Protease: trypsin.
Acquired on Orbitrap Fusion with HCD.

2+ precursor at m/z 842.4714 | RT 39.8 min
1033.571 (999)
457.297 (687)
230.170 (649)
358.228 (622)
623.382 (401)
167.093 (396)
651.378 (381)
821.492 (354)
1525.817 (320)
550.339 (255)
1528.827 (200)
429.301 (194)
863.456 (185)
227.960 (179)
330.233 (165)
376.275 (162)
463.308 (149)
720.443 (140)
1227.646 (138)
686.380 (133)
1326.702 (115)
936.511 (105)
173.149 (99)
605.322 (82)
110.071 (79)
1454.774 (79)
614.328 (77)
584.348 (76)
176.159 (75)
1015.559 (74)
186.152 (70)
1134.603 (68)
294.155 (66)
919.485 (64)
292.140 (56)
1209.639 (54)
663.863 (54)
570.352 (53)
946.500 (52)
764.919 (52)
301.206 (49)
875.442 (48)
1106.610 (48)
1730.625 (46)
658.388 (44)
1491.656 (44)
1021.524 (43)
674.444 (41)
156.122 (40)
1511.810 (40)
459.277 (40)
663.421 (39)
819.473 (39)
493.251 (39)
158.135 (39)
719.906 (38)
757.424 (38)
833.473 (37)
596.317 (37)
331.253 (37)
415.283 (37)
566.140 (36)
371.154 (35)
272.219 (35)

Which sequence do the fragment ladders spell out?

Precursor: m/z 842.4714; charge: 2+; neutral mass: 1682.928 Da.

For the y series, read from the C-terminus and start from water plus a proton (19.018):
y1 376.275: +357.257 = K(+229.16)
y2 463.308: +87.033 = S
y3 550.339: +87.031 = S
y4 663.421: +113.082 = L/I
y5 720.443: +57.022 = G
y6 821.492: +101.049 = T
y7 936.511: +115.019 = D
y8 1033.571: +97.060 = P
y9 1227.646: +194.075 = H(+57.02)
From the last y ion to the intact peptide (MH+): 456.29 = a gap that may be A + R, or L/I + N, or Q + V, after taking off the terminal +229.16 (this step gives no order)

b series, read from the N-terminus, beginning at a proton (1.007):
b1 358.228: +357.221 = Q with the terminal +229.16
b2 457.297: +99.069 = V
b3 651.378: +194.081 = H(+57.02)
b5 863.456: +212.078 = a gap that may be D + P (this step gives no order)
b7 1021.524: +158.068 = a gap that may be A + S, or G + T (this step gives no order)
b8 1134.603: +113.079 = L/I
What remains between the final b ion and the whole peptide (MH+, less water)? 531.32 = a stretch that the mass alone does not identify

This spectrum was matched to [+229.1629]-QVH[+57.0215]PDTGISSK[+229.1629], which has a computed mass of 1682.936 Da. The masses do not tell L from I, so that choice is not read from the ladders.

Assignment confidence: fairly high, 90%
Fragment assignments:
m/z 110.07: immonium H
m/z 230.17: intact tag
m/z 292.14: int H[+57.0215]P
m/z 294.16: int VH[+57.0215]
m/z 330.23: a1
m/z 358.23: b1
m/z 371.15: int PDTG
m/z 376.28: y1
m/z 429.30: a2
m/z 457.30: b2
m/z 463.31: y2
m/z 550.34: y3
m/z 605.32: y9-H2O^2+
m/z 614.33: y9^2+
m/z 623.38: a3
m/z 651.38: b3
m/z 663.42: y4
m/z 663.86: y10^2+
m/z 720.44: y5
m/z 821.49: y6
m/z 833.47: p-H2O^2+
m/z 863.46: b5
m/z 919.49: y7-NH3
m/z 936.51: y7
m/z 946.50: b6-H2O
m/z 1015.56: y8-H2O
m/z 1021.52: b7
m/z 1033.57: y8
m/z 1106.61: a8
m/z 1134.60: b8
m/z 1209.64: y9-H2O
m/z 1227.65: y9